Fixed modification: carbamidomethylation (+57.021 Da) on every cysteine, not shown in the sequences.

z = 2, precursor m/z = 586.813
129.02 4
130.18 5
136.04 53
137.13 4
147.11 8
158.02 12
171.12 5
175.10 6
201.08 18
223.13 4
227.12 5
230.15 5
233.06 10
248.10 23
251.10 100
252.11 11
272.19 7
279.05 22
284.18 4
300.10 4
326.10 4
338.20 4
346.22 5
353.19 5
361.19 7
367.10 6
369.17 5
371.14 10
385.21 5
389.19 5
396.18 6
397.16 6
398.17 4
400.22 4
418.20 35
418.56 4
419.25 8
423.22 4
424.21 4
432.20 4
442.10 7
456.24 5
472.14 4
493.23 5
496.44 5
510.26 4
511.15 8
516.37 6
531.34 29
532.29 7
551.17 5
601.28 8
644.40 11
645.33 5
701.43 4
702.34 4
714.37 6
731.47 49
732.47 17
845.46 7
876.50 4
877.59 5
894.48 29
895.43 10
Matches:
1. DYYSILGLTK (99%)
Theoretical neutral mass: 1171.6125 Da | Share of listed intensity explained: 64% | Bonds covered: 8 of 9 | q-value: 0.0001 | From protein: Heat shock protein DnaJ-like (Tery_4397, Q10WI9) | Protein positions: 8-17 | Organism: Trichodesmium erythraeum | Stretches of unproven order: D1-Y2
Explained peaks:
* 129.02 = y_1-H2O
* 136.04 = immonium Y
* 147.11 = y_1
* 230.15 = y_2-H2O
* 248.10 = y_2
* 251.10 = a_2
* 279.05 = b_2
* 361.19 = y_3
* 400.22 = y_4-H2O
* 418.20 = y_4
* 442.10 = b_3
* 511.15 = b_4-H2O
* 531.34 = y_5
* 532.29 = y_5 isotope
* 644.40 = y_6
* 645.33 = y_6 isotope
* 714.37 = y_7-NH3
* 731.47 = y_7
* 732.47 = y_7 isotope
* 876.50 = y_8-H2O
* 894.48 = y_8
* 895.43 = y_8 isotope

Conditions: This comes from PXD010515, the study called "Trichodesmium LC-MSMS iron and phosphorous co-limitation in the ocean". Sampled organism(s): Trichodesmium erythraeum IMS101. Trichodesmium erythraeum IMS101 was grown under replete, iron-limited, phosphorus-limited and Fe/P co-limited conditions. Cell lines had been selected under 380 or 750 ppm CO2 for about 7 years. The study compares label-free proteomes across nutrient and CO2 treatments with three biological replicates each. The sample: strain: IMS101. Proteins were subjected to digestion with trypsin. Tandem mass spectra were obtained on Orbitrap Fusion. Fragment m/z values are accurate only to about 0.5.